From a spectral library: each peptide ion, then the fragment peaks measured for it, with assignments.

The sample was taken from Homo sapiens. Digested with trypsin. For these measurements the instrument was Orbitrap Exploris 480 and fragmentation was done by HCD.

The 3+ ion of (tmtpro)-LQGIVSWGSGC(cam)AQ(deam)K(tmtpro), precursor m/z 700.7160
110.071 16
120.080 35
136.075 12
159.091 77 imm. W
175.119 15
187.107 8 int VS
230.170 26
233.180 12
246.123 7 int SW-CO
274.118 9 int SW
302.193 8
305.214 35 cleaved tag
323.224 44
358.734 11
365.214 7
376.251 8
388.287 11
390.303 8 a1
418.297 29 b1
451.319 100 y1
509.197 7
546.356 22 b2
562.351 9 y2-H2O
564.403 12
580.362 42 y2
587.389 8
603.377 65 b3
651.398 48 y3
688.467 22 a4
716.461 89 b4
748.488 7
811.430 12 y4
815.529 52 b5
860.516 7
868.446 18 y5
884.550 35 b6-H2O
902.560 44 b6
955.483 9 y6
1012.504 21 y7
1016.603 7
Probability correct: 0.99

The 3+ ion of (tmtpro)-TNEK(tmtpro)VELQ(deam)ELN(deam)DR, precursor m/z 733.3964
110.071 24
112.076 9
112.087 9 imm. R-NH3
120.080 11
136.076 11
158.092 12 y1-NH3
171.076 9
175.119 79 y1
230.170 45
233.180 21
290.145 72 y2
305.214 30 cleaved tag
323.224 49
388.288 11
404.281 9
418.297 9
434.256 9
451.319 29
492.282 9
518.255 18 y4
619.337 21
620.339 100
647.300 13 y5
655.382 20 b6^2
666.369 9
669.366 15
689.372 25
705.428 52
711.924 10 b7^2
776.451 13 b8^2
840.969 12 b9^2
889.425 9 y7
955.022 28 b11^2
987.580 9
1013.023 17
1019.524 22
1021.030 38
1022.033 69
1883.926 9
1889.939 14
Probability correct: 0.99

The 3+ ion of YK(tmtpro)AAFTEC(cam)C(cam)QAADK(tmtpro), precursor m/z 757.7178
120.081 44 imm. F
171.076 14
175.119 20
178.064 25
230.170 21
233.180 16
289.096 14 int C(cam)Q
305.214 32 cleaved tag
323.225 16
388.288 19
429.263 13
440.282 13
451.319 87 y1
468.277 26
484.779 14 b6-H2O^2
485.304 13
538.799 23
544.309 11
566.346 85 y2
596.373 21 b2
637.383 100 y3
638.320 17 b8^2
661.899 15
667.409 22 b3
707.414 11
708.420 99 y4
726.847 20
738.446 39 b4
753.352 27
782.367 12 b10^2
819.452 22 y5-NH3
836.477 18 y5
857.519 12 a5
885.513 24 b5
986.563 12 b6
996.505 16 y6
1076.587 16
1115.598 16 b7
1353.639 15
1358.661 12
Probability correct: 0.99